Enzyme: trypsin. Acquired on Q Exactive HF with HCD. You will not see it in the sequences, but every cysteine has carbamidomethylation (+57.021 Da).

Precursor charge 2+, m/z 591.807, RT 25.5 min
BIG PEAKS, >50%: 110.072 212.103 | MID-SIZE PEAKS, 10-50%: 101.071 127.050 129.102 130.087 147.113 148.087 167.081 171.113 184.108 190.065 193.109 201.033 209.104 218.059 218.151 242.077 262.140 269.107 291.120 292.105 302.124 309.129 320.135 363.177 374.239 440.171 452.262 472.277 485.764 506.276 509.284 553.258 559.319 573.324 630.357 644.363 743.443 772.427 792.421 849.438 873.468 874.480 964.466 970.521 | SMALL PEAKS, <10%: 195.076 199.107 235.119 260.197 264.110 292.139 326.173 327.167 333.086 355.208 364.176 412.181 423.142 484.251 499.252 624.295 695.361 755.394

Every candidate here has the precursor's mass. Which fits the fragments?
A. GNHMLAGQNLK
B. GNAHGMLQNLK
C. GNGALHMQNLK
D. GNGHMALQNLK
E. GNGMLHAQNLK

Best fit: A
Matched b and y ions: 12 for A, 4 for B, 4 for C, 4 for D and 4 for E.

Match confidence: confident, 99%
Interpreted peaks: imm(H) 110.072, b3 309.129, b3-H2O 291.120, y7 743.443, y1 147.113, y1-H2O 129.102, y8 874.480, y6 630.357, b3-NH3 292.105, imm(Q) 101.071, y1-NH3 130.087, b4 440.171, y5 559.319, y3 374.239, y9^2 506.276, b5 553.258, b6 624.295, y2 260.197, b4-NH3 423.142